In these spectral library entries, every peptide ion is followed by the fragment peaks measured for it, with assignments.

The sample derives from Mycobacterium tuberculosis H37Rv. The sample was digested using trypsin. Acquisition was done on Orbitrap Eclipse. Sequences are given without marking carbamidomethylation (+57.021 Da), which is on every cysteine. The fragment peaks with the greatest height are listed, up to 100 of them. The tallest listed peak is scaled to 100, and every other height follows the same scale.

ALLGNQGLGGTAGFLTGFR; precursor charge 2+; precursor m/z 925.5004
110.071 -> I=4
111.402 -> I=4
119.049 -> I=5
120.081 -> I=19 "Imm-F"
123.081 -> I=5
127.197 -> I=4
130.064 -> I=8
133.065 -> I=9
136.076 -> I=8
147.112 -> I=5
154.243 -> I=5
157.133 -> I=15 "a2"
161.268 -> I=6
171.113 -> I=6 "int. LG"
172.547 -> I=6
174.056 -> I=5
175.119 -> I=14 "y1"
181.662 -> I=27
185.128 -> I=11 "b2"
192.718 -> I=7
201.122 -> I=7
207.583 -> I=6
226.118 -> I=11
229.120 -> I=6
244.094 -> I=6
252.135 -> I=8
284.124 -> I=7
286.176 -> I=13
294.180 -> I=9
355.238 -> I=6 "b4"
379.207 -> I=10 "y3"
440.713 -> I=7
446.327 -> I=21
480.260 -> I=8 "y4"
566.303 -> I=8
579.348 -> I=8
593.348 -> I=10 "y5"
597.336 -> I=7 "b6"
613.391 -> I=18
637.334 -> I=7 "b7-NH3"
646.429 -> I=7
658.050 -> I=8
713.435 -> I=8
748.374 -> I=8 "y15++"
750.413 -> I=11 "b8-NH3"
797.428 -> I=20 "y7"
843.453 -> I=12
868.471 -> I=16 "y8"
969.513 -> I=10 "y9"
1026.543 -> I=22 "y10"
1045.007 -> I=12
1083.559 -> I=100 "y11"
1095.060 -> I=14
1141.453 -> I=12
1196.631 -> I=15 "y12"
1253.662 -> I=72 "y13"
1381.719 -> I=11 "y14"
1458.749 -> I=9
Confidence in the match: very strong